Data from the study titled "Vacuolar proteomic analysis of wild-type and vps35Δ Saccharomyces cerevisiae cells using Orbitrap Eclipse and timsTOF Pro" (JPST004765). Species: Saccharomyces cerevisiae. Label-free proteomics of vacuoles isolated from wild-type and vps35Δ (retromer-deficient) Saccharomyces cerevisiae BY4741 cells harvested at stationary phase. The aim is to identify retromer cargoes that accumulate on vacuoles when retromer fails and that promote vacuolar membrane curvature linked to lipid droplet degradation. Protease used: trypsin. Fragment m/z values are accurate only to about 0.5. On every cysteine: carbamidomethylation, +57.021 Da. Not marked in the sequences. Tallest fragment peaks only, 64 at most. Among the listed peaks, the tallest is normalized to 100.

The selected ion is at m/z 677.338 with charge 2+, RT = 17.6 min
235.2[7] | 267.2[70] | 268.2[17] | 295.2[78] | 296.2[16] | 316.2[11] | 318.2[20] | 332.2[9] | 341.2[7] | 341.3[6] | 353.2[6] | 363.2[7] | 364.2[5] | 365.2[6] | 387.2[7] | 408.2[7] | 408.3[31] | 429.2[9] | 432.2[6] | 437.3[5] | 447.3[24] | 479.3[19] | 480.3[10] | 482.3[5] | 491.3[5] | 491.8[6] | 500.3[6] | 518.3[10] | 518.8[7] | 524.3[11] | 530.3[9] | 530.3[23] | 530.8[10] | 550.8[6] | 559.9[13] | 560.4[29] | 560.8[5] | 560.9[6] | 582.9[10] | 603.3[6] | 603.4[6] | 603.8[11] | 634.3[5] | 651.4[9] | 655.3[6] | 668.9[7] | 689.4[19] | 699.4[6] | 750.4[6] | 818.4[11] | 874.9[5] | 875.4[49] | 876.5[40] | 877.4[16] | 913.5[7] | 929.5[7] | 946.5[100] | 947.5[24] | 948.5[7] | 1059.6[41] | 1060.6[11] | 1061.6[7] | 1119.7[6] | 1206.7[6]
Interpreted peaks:
| m/z | ion |
|---|---|
| 318.2 | y3 +GNK |
| 447.3 | y4 +E |
| 560.4 | y5 +L |
| 689.4 | y6 +E |
| 818.4 | y7 +E |
| 875.4 | y8 +G |
| 946.5 | y9 +A |
| 1059.6 | y10 +I |
| 530.3 | y10++ |
| 1206.7 | y11 +F |
| 603.8 | y11++ |
| 295.2 | b2 +FF |
| 408.3 | b3 +I |
| 479.3 | b4 +A |
| 929.5 | y9-NH3 |
| 518.3 | b5-H2O |
| 267.2 | a2 |
| 429.2 | y4-H2O or y8-H2O++ |
| 947.5 | y9 isotope |
| 1060.6 | y10 isotope |
Best candidate: FFIAGEELEGNK
Match confidence: 0.99
Chemical formula: C62H92N14O20
Matched intensity: 62%
Cleavages seen: 9 of 11
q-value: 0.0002
Protein match: Uncharacterized peptidase YFR006W (YFR006W, P43590)
Taxon: Saccharomyces cerevisiae
Neutral mass: 1352.661 Da
Residues the ladder does not order: G10-K12